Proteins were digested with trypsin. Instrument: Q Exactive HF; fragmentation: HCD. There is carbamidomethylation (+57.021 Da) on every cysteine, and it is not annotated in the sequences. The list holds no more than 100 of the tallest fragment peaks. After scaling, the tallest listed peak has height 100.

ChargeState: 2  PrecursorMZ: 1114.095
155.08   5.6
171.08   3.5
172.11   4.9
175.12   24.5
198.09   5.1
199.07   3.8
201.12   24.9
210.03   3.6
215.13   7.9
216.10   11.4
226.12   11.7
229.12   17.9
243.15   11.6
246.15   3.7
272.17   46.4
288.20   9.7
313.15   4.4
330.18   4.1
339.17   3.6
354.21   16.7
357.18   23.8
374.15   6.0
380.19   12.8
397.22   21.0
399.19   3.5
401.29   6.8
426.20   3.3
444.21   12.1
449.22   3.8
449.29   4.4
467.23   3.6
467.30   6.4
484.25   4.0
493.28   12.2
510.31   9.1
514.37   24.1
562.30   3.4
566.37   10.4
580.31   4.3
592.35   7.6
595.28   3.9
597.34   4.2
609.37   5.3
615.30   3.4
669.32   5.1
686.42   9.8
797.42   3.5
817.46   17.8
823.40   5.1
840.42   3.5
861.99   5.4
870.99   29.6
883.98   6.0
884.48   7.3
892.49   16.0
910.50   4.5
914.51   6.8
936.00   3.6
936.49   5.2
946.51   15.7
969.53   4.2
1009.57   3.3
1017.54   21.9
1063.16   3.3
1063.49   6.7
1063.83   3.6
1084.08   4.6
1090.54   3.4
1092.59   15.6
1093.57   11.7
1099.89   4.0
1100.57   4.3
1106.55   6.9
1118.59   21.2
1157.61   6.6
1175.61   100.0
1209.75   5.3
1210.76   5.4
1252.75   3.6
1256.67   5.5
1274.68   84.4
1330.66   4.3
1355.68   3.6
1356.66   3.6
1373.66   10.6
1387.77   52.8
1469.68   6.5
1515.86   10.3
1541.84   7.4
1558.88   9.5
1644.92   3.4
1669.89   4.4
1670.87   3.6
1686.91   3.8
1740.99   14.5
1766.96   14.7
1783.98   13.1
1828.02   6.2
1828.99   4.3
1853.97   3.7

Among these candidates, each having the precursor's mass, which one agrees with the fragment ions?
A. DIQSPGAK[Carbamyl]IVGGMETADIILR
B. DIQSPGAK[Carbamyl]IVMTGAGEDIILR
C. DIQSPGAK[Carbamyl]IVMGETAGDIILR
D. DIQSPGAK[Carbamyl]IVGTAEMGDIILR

D, i.e. DIQSPGAK[Carbamyl]IVGTAEMGDIILR.

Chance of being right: 90%
Interpreted peaks: 1175.61 (y11), 1274.68 (y12), 1387.77 (y13), 201.12 (a2), 175.12 (y1), 514.37 (y4), 357.18 (b3), 1017.54 (y9), 1118.59 (y10), 397.22 (internal-PGAK[Carbamyl]), 229.12 (b2), 817.46 (y7), 892.49 (y17²⁺), 946.51 (y8), 1766.96 (y17-NH3), 1783.98 (y17), 444.21 (b4), 226.12 (internal-PGA), 243.15 (internal-AK[Carbamyl]), 216.10 (internal-QS), 686.42 (y6), 288.20 (y2), 1558.88 (y14), 510.31 (internal-PGAK[Carbamyl]I), 1541.84 (y14-NH3), 884.48 (y17-NH3²⁺ 13C), 401.29 (y3), 1157.61 (y11-H2O), 883.98 (y17-NH3²⁺), 155.08 (internal-PG), 1256.67 (y12-H2O), 609.37 (internal-PGAK[Carbamyl]IV), 823.40 (b8-NH3), 198.09 (internal-QS-H2O), 669.32 (b7), 313.15 (internal-QSP), 1669.89 (y16-NH3), 1100.57 (y10-H2O), 1686.91 (y16), 1853.97 (y18-NH3), 339.17 (b3-H2O), 936.00 (y18²⁺), 840.42 (b8), 426.20 (b4-H2O)